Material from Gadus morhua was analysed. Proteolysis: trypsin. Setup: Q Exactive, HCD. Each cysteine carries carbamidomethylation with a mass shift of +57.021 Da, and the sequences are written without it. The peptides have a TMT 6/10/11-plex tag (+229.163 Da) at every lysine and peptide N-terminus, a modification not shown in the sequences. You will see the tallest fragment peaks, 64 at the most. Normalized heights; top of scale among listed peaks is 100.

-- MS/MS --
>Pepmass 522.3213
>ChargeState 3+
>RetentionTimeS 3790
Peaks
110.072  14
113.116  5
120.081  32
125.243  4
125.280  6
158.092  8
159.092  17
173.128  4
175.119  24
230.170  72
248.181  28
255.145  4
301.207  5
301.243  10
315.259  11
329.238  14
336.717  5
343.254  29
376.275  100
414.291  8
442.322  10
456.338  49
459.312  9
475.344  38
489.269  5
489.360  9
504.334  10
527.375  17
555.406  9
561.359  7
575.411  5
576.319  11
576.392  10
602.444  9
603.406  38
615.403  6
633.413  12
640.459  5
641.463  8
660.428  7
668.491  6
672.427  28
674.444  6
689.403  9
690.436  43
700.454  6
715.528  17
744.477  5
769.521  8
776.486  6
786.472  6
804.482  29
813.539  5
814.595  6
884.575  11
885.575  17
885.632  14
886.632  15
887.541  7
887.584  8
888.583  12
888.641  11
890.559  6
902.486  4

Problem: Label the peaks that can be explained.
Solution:
- 120.081: immonium F
- 230.170: whole tag
- 315.259: a1+
- 336.717: y5-H2O++
- 343.254: b1+
- 376.275: y1+
- 456.338: b2+
- 475.344: y2+
- 575.411: a3+
- 576.392: y3+
- 603.406: b3+
- 615.403: y4-H2O+
- 633.413: y4+
- 672.427: b4-H2O+
- 690.436: b4+
- 776.486: a5+
- 786.472: b5-H2O+
- 804.482: b5+

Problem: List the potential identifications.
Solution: LLFSNAGGTVK
Posterior probability: 99%
Other contenders: nothing close

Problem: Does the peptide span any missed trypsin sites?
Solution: There are none.

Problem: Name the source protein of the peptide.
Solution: Polypyrimidine tract-binding protein 2-like (LOC115549227, A0A8C5CEP3), residues 492 to 502.

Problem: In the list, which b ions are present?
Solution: b1, b2, b3, b4 and b5.